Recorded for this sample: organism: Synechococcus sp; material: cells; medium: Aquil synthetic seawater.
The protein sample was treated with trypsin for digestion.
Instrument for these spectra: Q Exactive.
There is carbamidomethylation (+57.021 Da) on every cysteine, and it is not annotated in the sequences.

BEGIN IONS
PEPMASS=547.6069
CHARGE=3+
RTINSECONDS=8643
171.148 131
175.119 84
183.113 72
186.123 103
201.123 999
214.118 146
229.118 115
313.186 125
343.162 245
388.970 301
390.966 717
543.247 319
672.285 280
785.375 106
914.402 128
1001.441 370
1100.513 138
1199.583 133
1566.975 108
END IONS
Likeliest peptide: DLNVVVSELEACHR (99%)
Calculated mass: 1639.7988 Da | Precursor mass error: +0.0 ppm | Explained intensity: 71% | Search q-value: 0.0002 | Precursor neutral mass: 1639.799 Da
Fragment assignments: 201.123 [a2], 1001.441 [y8], 543.247 [y4], 672.285 [y5], 343.162 [b3], 214.118 [NV internal], 1100.513 [y9], 1199.583 [y10], 914.402 [y7], 313.186 [NVV internal], 229.118 [b2], 785.375 [y6], 186.123 [NV-CO internal], 175.119 [y1]